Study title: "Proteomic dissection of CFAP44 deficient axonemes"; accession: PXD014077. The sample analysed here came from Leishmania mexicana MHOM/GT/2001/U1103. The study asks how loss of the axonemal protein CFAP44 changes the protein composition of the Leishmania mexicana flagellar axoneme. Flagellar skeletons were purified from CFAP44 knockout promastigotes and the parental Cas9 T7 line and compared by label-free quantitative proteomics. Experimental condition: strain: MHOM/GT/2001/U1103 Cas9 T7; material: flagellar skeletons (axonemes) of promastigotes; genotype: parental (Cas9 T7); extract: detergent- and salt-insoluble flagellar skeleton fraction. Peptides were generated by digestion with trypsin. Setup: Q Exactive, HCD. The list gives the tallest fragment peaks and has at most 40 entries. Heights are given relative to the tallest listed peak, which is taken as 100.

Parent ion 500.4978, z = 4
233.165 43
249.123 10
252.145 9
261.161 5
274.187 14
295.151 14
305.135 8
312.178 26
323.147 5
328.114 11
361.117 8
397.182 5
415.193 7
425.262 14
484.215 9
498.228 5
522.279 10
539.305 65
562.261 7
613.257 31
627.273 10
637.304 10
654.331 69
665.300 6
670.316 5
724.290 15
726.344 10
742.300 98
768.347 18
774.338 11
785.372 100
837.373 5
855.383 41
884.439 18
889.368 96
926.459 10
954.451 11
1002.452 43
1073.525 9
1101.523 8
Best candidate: LFEERPDDLVMDNLHR
Estimated confidence: 99%
Error: -0.4 ppm; Intensity explained: 54%; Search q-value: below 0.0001; Protein's organism: Leishmania mexicana; Residues whose order the peaks leave open: L1-F2, E3-D8, H15-R16
Assigned peaks:
  233.165 a2
  261.161 b2
  295.151 y2-NH3
  312.178 y2
  328.114 int(PDD)
  361.117 int(MDN)
  397.182 int(EER-H2O)
  415.193 int(EER)
  425.262 y3
  484.215 int(RPDD)
  498.228 int(ERPD)
  522.279 y4-NH3
  539.305 y4
  562.261 int(FEER)
  637.304 y5-NH3
  654.331 y5
  768.347 y6-NH3
  785.372 y6
  884.439 y7
  1002.452 b8